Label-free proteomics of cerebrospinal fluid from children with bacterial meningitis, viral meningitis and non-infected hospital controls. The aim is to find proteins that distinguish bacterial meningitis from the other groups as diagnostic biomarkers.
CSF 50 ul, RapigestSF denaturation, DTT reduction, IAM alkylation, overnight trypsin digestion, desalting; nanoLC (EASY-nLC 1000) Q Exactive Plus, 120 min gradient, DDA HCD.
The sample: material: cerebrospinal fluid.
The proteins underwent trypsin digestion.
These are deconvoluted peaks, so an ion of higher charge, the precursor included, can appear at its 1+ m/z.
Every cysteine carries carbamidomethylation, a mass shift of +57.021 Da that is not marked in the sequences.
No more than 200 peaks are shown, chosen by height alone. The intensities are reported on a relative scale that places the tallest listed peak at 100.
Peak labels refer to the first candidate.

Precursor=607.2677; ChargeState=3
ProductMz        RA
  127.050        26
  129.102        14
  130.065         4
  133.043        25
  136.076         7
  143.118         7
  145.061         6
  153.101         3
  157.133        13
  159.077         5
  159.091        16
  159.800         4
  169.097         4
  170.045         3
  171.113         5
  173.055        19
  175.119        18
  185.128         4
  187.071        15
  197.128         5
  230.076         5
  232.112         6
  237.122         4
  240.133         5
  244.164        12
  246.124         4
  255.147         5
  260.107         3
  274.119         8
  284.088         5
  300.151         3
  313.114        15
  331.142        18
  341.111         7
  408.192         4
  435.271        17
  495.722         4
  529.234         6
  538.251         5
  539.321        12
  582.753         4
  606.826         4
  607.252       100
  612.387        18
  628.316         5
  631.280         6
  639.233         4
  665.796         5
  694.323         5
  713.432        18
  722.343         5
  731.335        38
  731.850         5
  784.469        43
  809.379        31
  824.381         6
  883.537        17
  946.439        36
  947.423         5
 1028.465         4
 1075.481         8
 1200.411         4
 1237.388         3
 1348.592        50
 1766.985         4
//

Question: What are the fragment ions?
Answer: y1 +R 175.12 | y3 +IF 435.27 | y6 +DGD 722.34 | y7 +S 809.38 | y8 +H 946.44 | y9 +E 1075.48 | y9++ 538.25 | y10++ +W 631.28 | y11 +S 1348.59 | y12++ +L 731.34 | y14++ +GE 824.38 | b2 +GD 173.06 | b3 +G 230.08 | y9-H2O++ 529.23 | y11-H2O++ 665.80 | b4-H2O 341.11 | a2 145.06 | int(GE-CO) 159.08 | int(GE) 187.07 | int(SW-CO) 246.12 | int(SW) 274.12 | Imm-W 159.09

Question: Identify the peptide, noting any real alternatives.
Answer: GDGELSWEHSDGDIFR
P(correct): 0.99
Other candidates: -

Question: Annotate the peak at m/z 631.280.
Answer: m/z 631.280 represents y10++, namely the last 10 residues (WEHSDGDIFR), charge 2+.

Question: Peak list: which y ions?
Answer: y1, y3, y6, y7, y8, y9, y10, y11, y12 and y14.

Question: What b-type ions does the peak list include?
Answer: b2 and b3.